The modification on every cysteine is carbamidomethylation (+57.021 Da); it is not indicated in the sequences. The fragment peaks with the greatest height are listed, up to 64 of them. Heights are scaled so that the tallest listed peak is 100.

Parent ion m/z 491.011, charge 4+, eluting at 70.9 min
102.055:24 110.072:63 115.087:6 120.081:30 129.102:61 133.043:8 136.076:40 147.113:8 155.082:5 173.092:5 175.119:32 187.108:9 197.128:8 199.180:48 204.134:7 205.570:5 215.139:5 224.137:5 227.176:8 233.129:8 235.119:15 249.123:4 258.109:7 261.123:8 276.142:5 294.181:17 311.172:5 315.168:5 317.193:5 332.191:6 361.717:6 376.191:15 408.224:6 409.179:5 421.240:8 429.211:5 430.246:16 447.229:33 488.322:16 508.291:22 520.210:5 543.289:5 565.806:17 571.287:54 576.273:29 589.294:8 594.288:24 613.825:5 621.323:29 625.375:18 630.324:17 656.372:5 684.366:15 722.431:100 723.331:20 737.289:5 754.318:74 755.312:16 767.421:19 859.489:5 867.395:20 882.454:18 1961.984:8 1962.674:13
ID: EAKPYIEDGVHPHSLIR (0.99)
Mods: none | Molecular formula: C88H137N25O26 | Calculated mass: 1960.0167 Da | Cleavages seen: 9 of 16 | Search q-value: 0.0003
Assigned peaks: [(722.431, "y(6)"), (110.072, "Imm-H"), (571.287, "b(5)-H2O"), (199.180, "int. LI-CO"), (136.076, "Imm-Y"), (175.119, "y(1)"), (621.323, "y(11)-H2O^2"), (102.055, "a(1)"), (508.291, "y(9)^2"), (625.375, "y(5)"), (565.806, "y(10)^2"), (630.324, "y(11)^2"), (430.246, "y(7)^2"), (488.322, "y(4)"), (235.119, "int. HP"), (684.366, "b(6)-H2O"), (421.240, "y(7)-H2O^2"), (261.123, "int. PY"), (233.129, "int. PY-CO"), (589.294, "b(5)"), (227.176, "int. LI"), (408.224, "b(4)-H2O"), (361.717, "y(6)^2"), (173.092, "a(2)"), (859.489, "y(7)"), (409.179, "int. DGVH"), (311.172, "b(3)-H2O")]

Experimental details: The peptides come from proteins digested with trypsin. MS/MS acquired on Q Exactive.